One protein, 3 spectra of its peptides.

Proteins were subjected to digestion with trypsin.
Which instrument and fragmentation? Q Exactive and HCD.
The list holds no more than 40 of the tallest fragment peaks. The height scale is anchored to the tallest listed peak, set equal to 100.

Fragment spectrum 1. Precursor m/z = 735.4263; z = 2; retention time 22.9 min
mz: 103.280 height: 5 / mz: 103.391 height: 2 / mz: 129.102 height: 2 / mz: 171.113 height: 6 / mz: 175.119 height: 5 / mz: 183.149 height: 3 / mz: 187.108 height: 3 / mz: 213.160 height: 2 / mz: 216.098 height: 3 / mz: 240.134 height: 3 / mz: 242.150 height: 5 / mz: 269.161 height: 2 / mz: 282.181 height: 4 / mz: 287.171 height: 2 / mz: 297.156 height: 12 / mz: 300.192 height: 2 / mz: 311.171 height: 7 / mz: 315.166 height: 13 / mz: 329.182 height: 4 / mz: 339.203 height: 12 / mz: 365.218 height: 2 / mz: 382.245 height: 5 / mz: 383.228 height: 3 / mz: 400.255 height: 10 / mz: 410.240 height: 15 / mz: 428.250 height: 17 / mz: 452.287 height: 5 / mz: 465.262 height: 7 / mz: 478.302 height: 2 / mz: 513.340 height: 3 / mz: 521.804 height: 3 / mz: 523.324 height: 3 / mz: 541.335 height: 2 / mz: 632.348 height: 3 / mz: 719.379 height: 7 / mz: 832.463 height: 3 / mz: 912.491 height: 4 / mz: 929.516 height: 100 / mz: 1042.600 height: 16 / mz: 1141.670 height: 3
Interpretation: IGASVIPISGGNTKR (prob. 99%)
Fragment annotation: 175.119 = y1, 632.348 = y6, 719.379 = y7, 832.463 = y8, 929.516 = y9, 465.262 = y9(2+), 1042.600 = y10, 521.804 = y10(2+), 1141.670 = y11, 171.113 = b2, 242.150 = b3, 329.182 = b4, 428.250 = b5, 541.335 = b6, 912.491 = y9-17, 311.171 = b4-18, 410.240 = b5-18, 523.324 = b6-18, 400.255 = a5, 513.340 = a6, 187.108 = int. SV, 213.160 = int. VI, 216.098 = int. NT, 282.181 = int. SVI-18, 300.192 = int. SVI, 315.166 = int. GASV

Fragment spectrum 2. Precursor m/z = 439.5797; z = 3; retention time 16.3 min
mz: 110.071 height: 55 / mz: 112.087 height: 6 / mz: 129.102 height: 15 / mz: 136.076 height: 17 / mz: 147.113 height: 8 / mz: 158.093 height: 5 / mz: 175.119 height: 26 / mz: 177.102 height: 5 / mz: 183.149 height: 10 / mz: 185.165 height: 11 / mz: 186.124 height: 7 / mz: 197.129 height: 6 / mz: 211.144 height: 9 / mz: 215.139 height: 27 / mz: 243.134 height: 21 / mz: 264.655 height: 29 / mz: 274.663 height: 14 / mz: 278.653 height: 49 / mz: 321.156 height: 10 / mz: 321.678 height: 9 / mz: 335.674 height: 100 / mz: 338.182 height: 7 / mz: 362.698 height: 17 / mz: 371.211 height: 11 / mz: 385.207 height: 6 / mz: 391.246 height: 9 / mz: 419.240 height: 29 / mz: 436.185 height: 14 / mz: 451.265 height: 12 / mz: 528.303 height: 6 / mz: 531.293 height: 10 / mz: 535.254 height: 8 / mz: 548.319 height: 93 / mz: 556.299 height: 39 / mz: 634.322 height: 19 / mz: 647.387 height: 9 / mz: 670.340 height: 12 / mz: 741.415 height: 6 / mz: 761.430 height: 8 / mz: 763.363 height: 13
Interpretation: RVYHNVPLYR (prob. 99%)
Fragment annotation: 175.119 = y1, 338.182 = y2, 451.265 = y3, 548.319 = y4, 274.663 = y4(2+), 647.387 = y5, 761.430 = y6, 419.240 = b3, 556.299 = b4, 278.653 = b4(2+), 670.340 = b5, 335.674 = b5(2+), 385.207 = b6(2+), 158.093 = y1-17, 321.156 = y2-17, 531.293 = y4-17, 391.246 = a3, 528.303 = a4, 183.149 = int. PL-28, 197.129 = int. VP, 211.144 = int. PL, 110.071 = imm(H), 112.087 = imm(R-17), 136.076 = imm(Y)

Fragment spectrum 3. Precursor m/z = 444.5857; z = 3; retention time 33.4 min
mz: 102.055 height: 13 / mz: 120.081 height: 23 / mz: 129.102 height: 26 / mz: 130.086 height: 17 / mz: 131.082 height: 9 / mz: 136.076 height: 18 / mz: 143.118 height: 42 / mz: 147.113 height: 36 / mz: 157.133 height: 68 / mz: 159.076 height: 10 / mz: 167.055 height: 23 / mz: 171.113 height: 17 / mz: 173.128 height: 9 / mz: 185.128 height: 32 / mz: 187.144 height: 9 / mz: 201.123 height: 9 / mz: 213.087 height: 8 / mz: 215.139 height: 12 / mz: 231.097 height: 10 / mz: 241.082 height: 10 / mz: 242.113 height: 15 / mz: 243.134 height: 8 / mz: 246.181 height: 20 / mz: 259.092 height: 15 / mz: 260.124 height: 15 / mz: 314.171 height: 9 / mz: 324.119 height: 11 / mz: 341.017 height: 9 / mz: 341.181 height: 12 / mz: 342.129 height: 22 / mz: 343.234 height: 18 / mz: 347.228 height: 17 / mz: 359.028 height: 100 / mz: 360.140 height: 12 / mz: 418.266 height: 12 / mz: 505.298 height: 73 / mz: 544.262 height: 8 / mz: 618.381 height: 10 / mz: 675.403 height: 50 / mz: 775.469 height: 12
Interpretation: AIEETLGISATVK (prob. 99%)
Fragment annotation: 147.113 = y1, 246.181 = y2, 347.228 = y3, 418.266 = y4, 505.298 = y5, 618.381 = y6, 675.403 = y7, 185.128 = b2, 314.171 = b3, 544.262 = b5, 129.102 = y1-18, 130.086 = y1-17, 201.123 = y4-17(2+), 157.133 = a2, 131.082 = int. SA-28, 143.118 = int. LG-28, 159.076 = int. SA, 171.113 = int. LG, 187.144 = int. TL-28, 213.087 = int. ET-18, 215.139 = int. TL, 231.097 = int. ET, 241.082 = int. EE-18, 242.113 = int. SAT-18, 243.134 = int. IE, 259.092 = int. EE, 260.124 = int. SAT, 342.129 = int. EET-18, 360.140 = int. EET, 102.055 = imm(E)

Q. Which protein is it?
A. Phenylacetate-coenzyme A ligase (Cthe_0615, A3DD21, Acetivibrio thermocellus).

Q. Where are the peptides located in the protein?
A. RVYHNVPLYR (30-39), IGASVIPISGGNTKR (152-166), AIEETLGISATVK (398-410).

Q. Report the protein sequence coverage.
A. They cover 38 of 433 residues (9%).